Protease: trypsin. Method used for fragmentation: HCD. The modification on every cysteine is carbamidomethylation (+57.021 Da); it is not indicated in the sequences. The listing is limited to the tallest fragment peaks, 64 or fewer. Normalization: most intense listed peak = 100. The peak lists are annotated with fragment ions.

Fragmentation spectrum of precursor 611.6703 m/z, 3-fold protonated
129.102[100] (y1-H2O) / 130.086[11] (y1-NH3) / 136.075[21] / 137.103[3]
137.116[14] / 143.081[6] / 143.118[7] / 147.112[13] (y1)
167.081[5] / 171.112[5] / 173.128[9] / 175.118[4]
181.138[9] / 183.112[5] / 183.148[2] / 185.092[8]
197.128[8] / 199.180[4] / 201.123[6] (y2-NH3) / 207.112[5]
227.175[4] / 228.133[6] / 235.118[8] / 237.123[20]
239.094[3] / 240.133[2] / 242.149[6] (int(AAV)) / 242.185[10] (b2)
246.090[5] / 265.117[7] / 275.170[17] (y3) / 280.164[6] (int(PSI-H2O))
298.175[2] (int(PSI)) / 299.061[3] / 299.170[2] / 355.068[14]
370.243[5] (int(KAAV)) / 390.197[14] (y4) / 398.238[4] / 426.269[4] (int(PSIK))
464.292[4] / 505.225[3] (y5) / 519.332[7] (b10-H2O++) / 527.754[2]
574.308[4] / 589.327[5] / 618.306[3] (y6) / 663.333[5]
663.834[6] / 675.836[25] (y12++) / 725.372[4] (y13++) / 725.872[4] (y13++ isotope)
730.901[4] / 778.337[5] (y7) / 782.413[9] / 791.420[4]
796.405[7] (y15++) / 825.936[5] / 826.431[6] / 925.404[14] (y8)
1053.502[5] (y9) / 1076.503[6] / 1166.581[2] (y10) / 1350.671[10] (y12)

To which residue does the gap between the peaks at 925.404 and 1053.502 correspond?
A difference of 128.098 is observed; it matches lysine (K), residue mass 128.095.

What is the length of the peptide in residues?
The peptide is 17 residues long.

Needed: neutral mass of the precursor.
It comes to 1831.989 Da, via (m/z − 1.00728) × 3.

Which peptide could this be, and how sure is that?
IKAAVPSIKFCLDN(deam)GAK
Confidence: 0.99

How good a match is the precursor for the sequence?
Theory gives m/z 611.6695; the error is then +1.3 ppm.

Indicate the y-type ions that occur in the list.
y1, y3, y4, y5, y6, y7, y8, y9, y10, y12, y13 and y15.